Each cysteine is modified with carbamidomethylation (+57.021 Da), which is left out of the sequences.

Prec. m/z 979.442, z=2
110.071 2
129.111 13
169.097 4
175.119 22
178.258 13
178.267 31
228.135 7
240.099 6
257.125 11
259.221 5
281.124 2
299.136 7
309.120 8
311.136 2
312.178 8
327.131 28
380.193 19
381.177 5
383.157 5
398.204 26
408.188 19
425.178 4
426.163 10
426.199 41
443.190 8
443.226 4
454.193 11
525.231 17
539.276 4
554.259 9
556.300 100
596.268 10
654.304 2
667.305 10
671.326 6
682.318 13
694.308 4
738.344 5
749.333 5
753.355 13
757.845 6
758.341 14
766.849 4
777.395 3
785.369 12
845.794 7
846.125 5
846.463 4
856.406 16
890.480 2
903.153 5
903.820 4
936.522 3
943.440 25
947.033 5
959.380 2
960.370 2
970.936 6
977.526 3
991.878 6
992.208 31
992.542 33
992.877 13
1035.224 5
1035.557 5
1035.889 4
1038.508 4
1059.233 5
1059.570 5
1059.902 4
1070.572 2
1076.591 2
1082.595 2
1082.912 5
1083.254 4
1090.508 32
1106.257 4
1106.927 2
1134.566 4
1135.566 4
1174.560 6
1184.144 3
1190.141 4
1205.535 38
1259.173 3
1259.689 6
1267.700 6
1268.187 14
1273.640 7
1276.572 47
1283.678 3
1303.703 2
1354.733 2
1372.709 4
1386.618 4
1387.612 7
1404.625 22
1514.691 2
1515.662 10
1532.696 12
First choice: (-17.03)-QNTVQQADFSANDPFHR
Certainty: 0.99
PTMs: cyclisation to pyroglutamate on the N-terminus | Molecular formula: C84H120N26O29 | Theoretical neutral mass: 1956.8715 Da | Explained intensity: 58% | Bond coverage: 13 of 16 | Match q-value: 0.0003 | Protein: Hypothetical conserved protein (RHE_PF00104, Q2JZI9) | Residues: 359-375 | Species: Rhizobium etli | Measured neutral mass: 1956.869 Da
Fragment assignments:
110.071 imm H
175.119 y1
228.135 int(VQ)
257.125 int(QQ)
299.136 a3
309.120 b3-H2O
312.178 y2
327.131 b3
398.204 a4
408.188 b4-H2O
426.199 b4
443.190 int(QQAD)
443.226 int(NTVQ)
539.276 y4-NH3
554.259 b5
556.300 y4
654.304 y5-NH3
671.326 y5
682.318 b6
694.308 y12-NH3++
753.355 b7
757.845 y13-H2O++
758.341 y13-NH3++
766.849 y13++
785.369 y6
856.406 y7
943.440 y8
970.936 prec-NH3++
1090.508 y9
1205.535 y10
1276.572 y11
1386.618 y12-H2O
1387.612 y12-NH3
1404.625 y12
1514.691 y13-H2O
1515.662 y13-NH3
1532.696 y13

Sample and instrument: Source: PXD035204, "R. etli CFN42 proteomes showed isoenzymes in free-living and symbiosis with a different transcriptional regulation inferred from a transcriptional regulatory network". Sample: Rhizobium etli CFN 42. Sample details: strain: CFN42; material: free-living cells; setting: free-living culture; time: 6 h growth; medium: minimal medium with ammonium chloride and succinate. Proteins were digested with trypsin. Acquired on LTQ with HCD.